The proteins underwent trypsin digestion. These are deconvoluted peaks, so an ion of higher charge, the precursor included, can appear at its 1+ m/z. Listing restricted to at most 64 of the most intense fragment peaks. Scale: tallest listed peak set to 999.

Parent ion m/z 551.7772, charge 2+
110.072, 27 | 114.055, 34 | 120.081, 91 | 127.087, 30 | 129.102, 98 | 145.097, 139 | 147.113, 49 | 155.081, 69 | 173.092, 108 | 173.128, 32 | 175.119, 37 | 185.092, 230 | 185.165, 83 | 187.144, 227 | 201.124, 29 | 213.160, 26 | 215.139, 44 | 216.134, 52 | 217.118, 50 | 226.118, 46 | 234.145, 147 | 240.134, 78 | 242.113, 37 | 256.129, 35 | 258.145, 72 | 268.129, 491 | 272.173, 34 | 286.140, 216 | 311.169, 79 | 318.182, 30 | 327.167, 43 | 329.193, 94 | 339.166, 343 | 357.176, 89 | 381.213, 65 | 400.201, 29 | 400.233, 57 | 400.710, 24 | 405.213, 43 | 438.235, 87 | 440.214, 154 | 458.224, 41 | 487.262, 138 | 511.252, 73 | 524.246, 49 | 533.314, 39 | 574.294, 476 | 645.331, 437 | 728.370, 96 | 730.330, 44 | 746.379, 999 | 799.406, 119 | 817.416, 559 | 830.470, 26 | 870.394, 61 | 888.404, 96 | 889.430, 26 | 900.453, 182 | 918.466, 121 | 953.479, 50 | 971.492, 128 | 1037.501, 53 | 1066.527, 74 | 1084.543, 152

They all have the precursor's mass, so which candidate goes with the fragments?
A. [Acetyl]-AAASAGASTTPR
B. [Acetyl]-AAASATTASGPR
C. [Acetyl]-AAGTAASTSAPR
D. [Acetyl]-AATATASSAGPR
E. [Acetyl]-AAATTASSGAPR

The peptide is [Acetyl]-AATATASSAGPR (D).

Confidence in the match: 99%
Identified fragments: b1 at 114.055, internal-GP-CO at 127.087, internal-AT-CO at 145.097, internal-GP at 155.081, internal-AT at 173.092, y1 at 175.119, b2 at 185.092, internal-AGP at 226.118, a3 at 258.145, b3-H2O at 268.129, y2 at 272.173, b3 at 286.140, y3 at 329.193, b4-H2O at 339.166, b4 at 357.176, y4 at 400.233, b5-H2O at 440.214, b5 at 458.224, y5 at 487.262, b6-H2O at 511.252, y6 at 574.294, y7 at 645.331, y8-H2O at 728.370, y8 at 746.379, y9-H2O at 799.406, y9 at 817.416, y10-H2O at 900.453, y10 at 918.466, y11-H2O at 971.492